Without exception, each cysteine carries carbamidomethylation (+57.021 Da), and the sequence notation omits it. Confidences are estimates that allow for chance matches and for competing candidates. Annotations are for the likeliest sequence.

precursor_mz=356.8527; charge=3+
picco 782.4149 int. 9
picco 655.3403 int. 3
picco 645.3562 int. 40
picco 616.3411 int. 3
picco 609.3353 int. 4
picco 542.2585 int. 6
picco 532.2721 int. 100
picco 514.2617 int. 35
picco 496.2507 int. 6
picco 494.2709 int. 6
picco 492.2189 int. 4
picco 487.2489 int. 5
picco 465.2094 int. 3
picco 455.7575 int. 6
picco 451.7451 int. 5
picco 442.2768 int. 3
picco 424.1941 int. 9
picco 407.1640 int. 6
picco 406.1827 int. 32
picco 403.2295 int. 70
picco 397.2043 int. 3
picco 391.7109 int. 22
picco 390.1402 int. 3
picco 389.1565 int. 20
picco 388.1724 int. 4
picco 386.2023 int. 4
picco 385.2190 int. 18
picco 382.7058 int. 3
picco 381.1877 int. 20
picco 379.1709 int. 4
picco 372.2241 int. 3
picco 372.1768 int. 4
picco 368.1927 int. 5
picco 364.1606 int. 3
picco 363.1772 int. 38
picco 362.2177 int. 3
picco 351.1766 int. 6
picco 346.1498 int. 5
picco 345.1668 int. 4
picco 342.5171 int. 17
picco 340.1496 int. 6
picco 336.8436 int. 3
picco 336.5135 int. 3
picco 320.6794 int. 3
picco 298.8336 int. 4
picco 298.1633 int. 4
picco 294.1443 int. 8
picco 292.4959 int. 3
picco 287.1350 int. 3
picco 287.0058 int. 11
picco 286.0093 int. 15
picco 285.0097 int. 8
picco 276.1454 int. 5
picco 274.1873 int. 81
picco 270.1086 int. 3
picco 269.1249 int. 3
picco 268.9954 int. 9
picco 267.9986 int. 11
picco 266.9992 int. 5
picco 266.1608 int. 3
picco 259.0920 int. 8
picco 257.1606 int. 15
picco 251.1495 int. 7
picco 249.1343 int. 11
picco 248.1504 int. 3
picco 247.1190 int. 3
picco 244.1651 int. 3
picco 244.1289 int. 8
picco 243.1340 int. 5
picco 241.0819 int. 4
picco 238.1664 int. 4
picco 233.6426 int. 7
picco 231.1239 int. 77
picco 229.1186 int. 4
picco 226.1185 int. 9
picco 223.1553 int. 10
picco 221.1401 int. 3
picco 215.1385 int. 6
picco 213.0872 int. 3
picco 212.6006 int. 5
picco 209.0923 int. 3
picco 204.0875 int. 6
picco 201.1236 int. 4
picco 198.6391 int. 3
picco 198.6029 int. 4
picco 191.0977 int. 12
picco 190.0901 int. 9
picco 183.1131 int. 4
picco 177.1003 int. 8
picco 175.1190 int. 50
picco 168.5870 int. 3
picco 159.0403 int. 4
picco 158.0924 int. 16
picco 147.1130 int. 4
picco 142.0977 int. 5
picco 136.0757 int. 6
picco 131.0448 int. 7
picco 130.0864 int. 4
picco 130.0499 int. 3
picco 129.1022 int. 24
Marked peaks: 175.1190 y1 +R, 274.1873 y2 +V, 403.2295 y3 +E, 532.2721 y4 +E, 645.3562 y5 +I, 782.4149 y6 +H, 391.7109 y6^2, 455.7575 y7^2 +K, 159.0403 b1 +(carb)-D, 287.1350 b2 +K, 424.1941 b3 +H, 212.6006 b3^2, 158.0924 y1-17, 257.1606 y2-17, 385.2190 y3-18, 386.2023 y3-17, 514.2617 y4-18, 382.7058 y6-18^2, 269.1249 b2-18, 270.1086 b2-17, 406.1827 b3-18, 407.1640 b3-17, 204.0875 b3-17^2, 131.0448 a1, 351.1766 precursor-17^3, 201.1236 EV-28 internal, 215.1385 IE-28 internal, 223.1553 HI-28 internal, 229.1186 EV internal, 238.1664 KH-28 internal, 241.0819 EE-18 internal, 243.1340 IE internal, 251.1495 HI internal, 259.0920 EE internal, 266.1608 KH internal, 372.1768 IEE internal
Possible sequences:
- (carb)-DKHIEEVR (confident)
PTMs: carbamylation on the N-terminus; Molecular formula: C44H73N15O16; Error: +0.3 ppm; Taxon: Homo sapiens; Residues the ladder does not order: none

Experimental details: Species: Homo sapiens. Conditions of this sample: clinical group: histologically normal; time: fetal; material: ovary; extract: basic reversed-phase peptide fractionation; method: basic reversed-phase fractionation, LTQ Orbitrap Elite; fraction: 04. The digesting enzyme was trypsin. Spectra were acquired by HCD fragmentation.